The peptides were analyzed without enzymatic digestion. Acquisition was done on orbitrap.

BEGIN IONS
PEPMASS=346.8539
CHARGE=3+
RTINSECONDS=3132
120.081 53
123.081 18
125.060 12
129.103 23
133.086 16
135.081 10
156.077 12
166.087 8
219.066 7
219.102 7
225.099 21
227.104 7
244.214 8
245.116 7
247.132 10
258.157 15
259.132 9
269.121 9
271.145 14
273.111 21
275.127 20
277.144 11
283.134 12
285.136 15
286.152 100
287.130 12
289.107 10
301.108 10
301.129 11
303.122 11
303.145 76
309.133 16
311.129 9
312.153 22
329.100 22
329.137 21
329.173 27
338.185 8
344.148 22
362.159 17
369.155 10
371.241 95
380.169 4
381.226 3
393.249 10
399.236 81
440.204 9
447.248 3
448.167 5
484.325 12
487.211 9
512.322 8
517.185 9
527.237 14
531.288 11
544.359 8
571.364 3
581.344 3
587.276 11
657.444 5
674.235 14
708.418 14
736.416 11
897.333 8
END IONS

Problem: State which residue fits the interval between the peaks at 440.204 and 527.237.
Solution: Observed difference: 87.033. Matching residue: serine (S). Residue mass: 87.032.

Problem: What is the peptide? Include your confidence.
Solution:
1) RELLSHHF 0.99

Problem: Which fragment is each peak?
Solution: 120.081 [Imm-F], 166.087 [y1], 225.099 [int SH], 247.132 [int HH-CO], 258.157 [a2], 269.121 [b2-NH3], 275.127 [int HH], 285.136 [y2-H2O], 286.152 [b2], 303.145 [y2], 338.185 [int LSH], 344.148 [int SHH-H2O], 362.159 [int SHH], 371.241 [a3], 381.226 [b3-H2O], 399.236 [b3], 440.204 [y3], 484.325 [a4], 512.322 [b4], 527.237 [y4], 581.344 [b5-H2O], 708.418 [a6], 736.416 [b6]

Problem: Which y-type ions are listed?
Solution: y1, y2, y3 and y4.

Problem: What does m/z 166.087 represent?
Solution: The peak at m/z 166.087 is assigned to y1, which represents the last residue (F), charge 1+.

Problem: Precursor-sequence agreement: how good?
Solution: The calculated m/z equals 346.8542; accordingly, the error equals -0.8 ppm.